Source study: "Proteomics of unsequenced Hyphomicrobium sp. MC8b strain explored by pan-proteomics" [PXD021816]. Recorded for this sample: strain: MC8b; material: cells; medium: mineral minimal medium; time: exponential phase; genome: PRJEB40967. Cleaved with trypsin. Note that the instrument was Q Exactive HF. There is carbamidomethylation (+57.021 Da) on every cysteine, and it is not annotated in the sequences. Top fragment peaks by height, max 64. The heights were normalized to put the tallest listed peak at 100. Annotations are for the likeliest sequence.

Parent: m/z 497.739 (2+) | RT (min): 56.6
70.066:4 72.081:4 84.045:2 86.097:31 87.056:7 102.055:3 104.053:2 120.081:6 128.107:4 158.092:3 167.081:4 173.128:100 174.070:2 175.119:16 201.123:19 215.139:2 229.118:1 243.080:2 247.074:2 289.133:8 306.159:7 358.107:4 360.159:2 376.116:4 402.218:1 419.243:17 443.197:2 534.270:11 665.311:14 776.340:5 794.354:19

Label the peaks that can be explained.
- y1 +R, 175.119
- y2 +M, 306.159
- y3 +I, 419.243
- y4 +D, 534.270
- y5 +M, 665.311
- y6 +E, 794.354
- b2 +SL, 201.123
- y1-NH3, 158.092
- y2-NH3, 289.133
- y3-NH3, 402.218
- y6-H2O, 776.340
- b4-H2O, 443.197
- a2, 173.128
- int DI, 229.118
- int MD, 247.074
- int EMD-H2O, 358.107
- int MDI, 360.159
- int EMD, 376.116
- E-H2O immonium, 84.045
- L/I immonium, 86.097
- E immonium, 102.055
- M immonium, 104.053

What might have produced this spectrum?
SLEMDIMR 99%

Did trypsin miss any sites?
The peptide contains none.

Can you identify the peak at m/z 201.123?
The m/z 201.123 peak is b2, meaning the first 2 residues (SL), charge 1+.

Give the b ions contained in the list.
b2.

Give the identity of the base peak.
m/z: 173.128 | Ion: a2 | Description: the first 2 residues (SL), charge 1+, minus CO